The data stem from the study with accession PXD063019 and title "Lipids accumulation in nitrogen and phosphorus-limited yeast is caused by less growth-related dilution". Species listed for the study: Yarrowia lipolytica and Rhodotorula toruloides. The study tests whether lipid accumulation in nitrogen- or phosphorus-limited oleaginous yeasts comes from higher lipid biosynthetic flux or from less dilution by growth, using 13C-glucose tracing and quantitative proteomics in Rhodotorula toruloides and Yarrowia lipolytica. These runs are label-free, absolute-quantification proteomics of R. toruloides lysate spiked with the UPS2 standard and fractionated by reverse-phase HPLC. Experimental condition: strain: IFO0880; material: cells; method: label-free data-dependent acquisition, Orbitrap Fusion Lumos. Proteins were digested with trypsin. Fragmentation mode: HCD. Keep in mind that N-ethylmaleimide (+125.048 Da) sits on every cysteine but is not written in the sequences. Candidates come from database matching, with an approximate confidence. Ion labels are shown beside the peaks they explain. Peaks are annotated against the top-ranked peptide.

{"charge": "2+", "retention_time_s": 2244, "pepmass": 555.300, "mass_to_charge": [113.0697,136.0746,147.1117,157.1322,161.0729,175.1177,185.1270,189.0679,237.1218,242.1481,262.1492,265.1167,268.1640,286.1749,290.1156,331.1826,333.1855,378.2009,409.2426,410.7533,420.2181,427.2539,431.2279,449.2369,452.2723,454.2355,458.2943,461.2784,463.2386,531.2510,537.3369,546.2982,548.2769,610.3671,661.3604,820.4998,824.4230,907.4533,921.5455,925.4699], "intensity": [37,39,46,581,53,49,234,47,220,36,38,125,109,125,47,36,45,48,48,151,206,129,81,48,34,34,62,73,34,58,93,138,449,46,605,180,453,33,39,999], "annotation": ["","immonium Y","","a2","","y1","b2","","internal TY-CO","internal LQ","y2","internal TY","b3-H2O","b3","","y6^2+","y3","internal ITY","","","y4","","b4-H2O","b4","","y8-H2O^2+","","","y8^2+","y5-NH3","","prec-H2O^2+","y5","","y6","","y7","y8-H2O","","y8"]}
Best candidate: AITYLQSASR (high, 99%)
Share of listed intensity explained: 82%
Backbone bonds with an ion: 8 of 9
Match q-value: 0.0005
Measured neutral mass: 1108.585 Da
Order taken from the database: A1-I2